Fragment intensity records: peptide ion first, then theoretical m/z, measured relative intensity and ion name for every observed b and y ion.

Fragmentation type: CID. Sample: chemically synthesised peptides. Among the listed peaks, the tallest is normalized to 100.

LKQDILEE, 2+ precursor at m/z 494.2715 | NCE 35
(148.06; 16) = y(1)
(242.19; 21) = b(2)
(243.14; 23) = b(4)++
(277.10; 21) = y(2)
(356.22; 6) = b(6)++
(370.24; 6) = b(3)
(390.19; 50) = y(3)
(420.74; 28) = b(7)++
(437.73; 26) = y(7)++
(485.27; 100) = b(4)
(503.27; 4) = y(4)
(598.36; 70) = b(5)
(618.30; 7) = y(5)
(711.44; 75) = b(6)
(746.36; 32) = y(6)
(840.48; 77) = b(7)
(874.45; 5) = y(7)

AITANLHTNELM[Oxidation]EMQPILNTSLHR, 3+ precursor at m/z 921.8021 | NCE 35
(312.18; 4) = y(2)
(411.73; 1) = b(8)++
(420.74; 2) = y(7)++
(425.26; 4) = y(3)
(471.26; 2) = b(5)
(477.28; 2) = y(8)++
(512.29; 7) = y(4)
(525.81; 28) = y(9)++
(533.27; 3) = b(10)++
(584.34; 5) = b(6)
(589.84; 6) = y(10)++
(613.34; 13) = y(5)
(655.36; 4) = y(11)++
(663.33; 11) = b(12)++
(719.88; 8) = y(12)++
(721.40; 8) = b(7)
(727.38; 40) = y(6)
(727.85; 14) = b(13)++
(793.37; 20) = b(14)++
(822.45; 8) = b(8)
(840.47; 30) = y(7)
(849.94; 11) = y(14)++
(857.40; 21) = b(15)++
(905.93; 14) = b(16)++
(936.49; 5) = b(9)
(953.55; 11) = y(8)
(962.47; 5) = b(17)++
(971.48; 7) = y(16)++
(1019.01; 2) = b(18)++
(1022.00; 24) = y(17)++
(1050.61; 100) = y(9)
(1065.53; 15) = b(10)
(1076.03; 4) = b(19)++
(1090.53; 48) = y(18)++
(1126.56; 3) = b(20)++
(1147.08; 15) = y(19)++
(1170.07; 2) = b(21)++
(1178.62; 36) = b(11)
(1204.10; 22) = y(20)++
(1226.61; 3) = b(22)++
(1239.61; 10) = y(21)++
(1290.14; 27) = y(22)++
(1295.14; 10) = b(23)++
(1309.70; 25) = y(11)
(1325.65; 6) = b(12)
(1438.75; 15) = y(12)
(1454.69; 3) = b(13)
(1585.73; 6) = b(14)
(1713.79; 10) = b(15)

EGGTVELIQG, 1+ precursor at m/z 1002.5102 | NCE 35
(430.27; 1) = y(4)
(559.31; 6) = y(5)
(573.25; 5) = b(6)
(658.38; 5) = y(6)
(686.34; 27) = b(7)
(799.42; 100) = b(8)
(816.45; 16) = y(8)
(927.48; 78) = b(9)

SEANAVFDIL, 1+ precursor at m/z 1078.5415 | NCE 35
(473.20; 4) = b(5)
(572.27; 9) = b(6)
(606.35; 2) = y(5)
(719.34; 8) = b(7)
(834.36; 26) = b(8)
(862.47; 2) = y(8)
(947.45; 100) = b(9)

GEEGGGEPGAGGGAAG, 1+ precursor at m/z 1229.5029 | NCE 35
(614.29; 100) = y(9)
(743.33; 3) = y(10)
(770.30; 2) = b(9)
(800.35; 3) = y(11)
(841.33; 24) = b(10)
(857.37; 3) = y(12)
(898.35; 11) = b(11)
(914.40; 8) = y(13)
(955.38; 9) = b(12)
(1012.40; 9) = b(13)
(1043.44; 7) = y(14)
(1083.43; 35) = b(14)
(1154.47; 57) = b(15)

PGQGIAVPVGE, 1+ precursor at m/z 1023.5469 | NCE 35
(340.16; 3) = b(4)
(401.20; 6) = y(4)
(453.25; 14) = b(5)
(500.27; 4) = y(5)
(524.28; 18) = b(6)
(571.31; 1) = y(6)
(623.35; 100) = b(7)
(720.40; 4) = b(8)
(741.41; 2) = y(8)
(819.47; 21) = b(9)
(869.47; 1) = y(9)
(876.49; 10) = b(10)

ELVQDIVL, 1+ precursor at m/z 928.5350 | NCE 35
(342.20; 4) = b(3)
(470.26; 4) = b(4)
(585.29; 6) = b(5)
(587.34; 6) = y(5)
(686.41; 2) = y(6)
(698.37; 70) = b(6)
(797.44; 100) = b(7)